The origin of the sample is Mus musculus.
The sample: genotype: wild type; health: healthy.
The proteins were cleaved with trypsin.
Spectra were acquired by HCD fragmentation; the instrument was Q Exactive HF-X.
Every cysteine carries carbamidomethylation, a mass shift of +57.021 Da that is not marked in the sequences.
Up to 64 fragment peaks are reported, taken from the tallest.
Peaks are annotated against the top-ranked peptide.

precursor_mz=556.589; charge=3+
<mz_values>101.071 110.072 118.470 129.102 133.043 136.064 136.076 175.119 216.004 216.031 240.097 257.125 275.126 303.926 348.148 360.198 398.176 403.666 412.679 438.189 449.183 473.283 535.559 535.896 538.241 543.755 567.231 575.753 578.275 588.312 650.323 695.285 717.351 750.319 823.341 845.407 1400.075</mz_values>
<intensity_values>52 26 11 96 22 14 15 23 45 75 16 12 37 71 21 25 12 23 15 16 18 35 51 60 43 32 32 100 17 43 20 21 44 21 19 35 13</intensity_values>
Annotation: y3 360.198, y4 473.283, y5 588.312, y6 717.351, y7 845.407, b2 275.126, b3 438.189, b4 567.231, b5 695.285, b5(2+) 348.148, b6 823.341, b6-NH3(2+) 403.666, imm(Q) 101.071, imm(H) 110.072, imm(Y) 136.076
First choice: HHYEQQQEDLARN (secure, 99%)
Modifications: none | Neutral mass: 1666.745 Da | Cleavage: one end was not made by the enzyme